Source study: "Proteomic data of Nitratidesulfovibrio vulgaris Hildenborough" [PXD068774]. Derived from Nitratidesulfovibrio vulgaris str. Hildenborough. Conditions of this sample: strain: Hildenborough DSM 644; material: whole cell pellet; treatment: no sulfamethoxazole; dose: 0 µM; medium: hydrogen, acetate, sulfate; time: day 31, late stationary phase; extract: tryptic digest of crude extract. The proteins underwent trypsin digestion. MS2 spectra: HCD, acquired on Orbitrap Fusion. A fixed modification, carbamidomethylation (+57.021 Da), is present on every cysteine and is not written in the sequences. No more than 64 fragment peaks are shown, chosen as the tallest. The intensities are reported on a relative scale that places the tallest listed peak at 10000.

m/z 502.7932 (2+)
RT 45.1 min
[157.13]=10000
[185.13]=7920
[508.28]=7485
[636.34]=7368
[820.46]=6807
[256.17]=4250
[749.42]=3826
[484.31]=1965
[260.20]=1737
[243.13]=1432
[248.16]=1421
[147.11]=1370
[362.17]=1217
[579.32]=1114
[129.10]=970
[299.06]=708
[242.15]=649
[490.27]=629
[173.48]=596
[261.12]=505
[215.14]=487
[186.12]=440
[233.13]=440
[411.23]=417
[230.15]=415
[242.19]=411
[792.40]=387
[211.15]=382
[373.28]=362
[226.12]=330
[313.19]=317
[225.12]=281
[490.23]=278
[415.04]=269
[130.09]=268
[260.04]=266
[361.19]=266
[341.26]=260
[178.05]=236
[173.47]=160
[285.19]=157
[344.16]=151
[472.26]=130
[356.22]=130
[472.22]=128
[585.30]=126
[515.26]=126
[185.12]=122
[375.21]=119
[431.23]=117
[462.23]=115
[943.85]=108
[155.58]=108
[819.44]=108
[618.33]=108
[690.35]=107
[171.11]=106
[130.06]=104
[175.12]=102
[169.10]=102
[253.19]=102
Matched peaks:
- 147.11: y1+
- 248.16: y2+
- 411.23: y3+
- 508.28: y4+
- 579.32: y5+
- 636.34: y6+
- 749.42: y7+
- 375.21: y7++
- 820.46: y8+
- 185.13: b2+
- 256.17: b3+
- 129.10: y1-H2O+
- 130.09: y1-NH3+
- 230.15: y2-H2O+
- 490.27: y4-H2O+
- 618.33: y6-H2O+
- 157.13: a2+
- 169.10: internal AP
- 171.11: internal LG
- 226.12: internal GAP
- 233.13: internal PY-CO
- 242.15: internal ALG
- 261.12: internal PY
- 313.19: internal ALGA
- 344.16: internal PYT-H2O
- 362.17: internal PYT
Peptide call: ALALGAPYTK, very strong
Formula: C47H77N11O13
Precursor mass error: +1.6 ppm
Precursor neutral mass: 1003.572 Da
Residues the ladder does not order: A1-L2